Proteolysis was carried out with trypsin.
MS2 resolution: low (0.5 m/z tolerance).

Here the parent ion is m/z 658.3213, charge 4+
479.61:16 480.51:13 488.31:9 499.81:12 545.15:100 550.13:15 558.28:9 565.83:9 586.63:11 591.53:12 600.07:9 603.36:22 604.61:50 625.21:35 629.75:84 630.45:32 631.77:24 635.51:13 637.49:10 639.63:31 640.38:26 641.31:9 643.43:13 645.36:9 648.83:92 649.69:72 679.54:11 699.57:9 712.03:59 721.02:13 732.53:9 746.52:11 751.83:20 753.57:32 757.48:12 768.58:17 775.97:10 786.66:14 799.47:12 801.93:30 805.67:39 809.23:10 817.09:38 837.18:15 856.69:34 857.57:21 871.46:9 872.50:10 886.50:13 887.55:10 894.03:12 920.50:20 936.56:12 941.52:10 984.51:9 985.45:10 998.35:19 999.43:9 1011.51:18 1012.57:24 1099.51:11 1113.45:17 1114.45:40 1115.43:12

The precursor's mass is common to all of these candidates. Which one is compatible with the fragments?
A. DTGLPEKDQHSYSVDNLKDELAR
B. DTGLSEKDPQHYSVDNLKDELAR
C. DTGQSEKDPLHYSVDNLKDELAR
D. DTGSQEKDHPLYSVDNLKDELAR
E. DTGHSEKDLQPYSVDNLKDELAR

D (DTGSQEKDHPLYSVDNLKDELAR). Number of matched b and y ions: 15 for A, 12 for B, 14 for C, 19 for D and 13 for E.

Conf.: 0.99
Peak identities: 488.31 y4, 499.81 b9(2+), 545.15 y14(3+), 603.36 y5, 604.61 b11(2+), 630.45 y11(2+), 712.03 y12(2+), 768.58 y13(2+), 805.67 y21(3+), 817.09 y14(2+), 837.18 b15(2+), 894.03 b16(2+), 941.52 y8-17 or b17-18(2+), 998.35 b9, 999.43 b9+i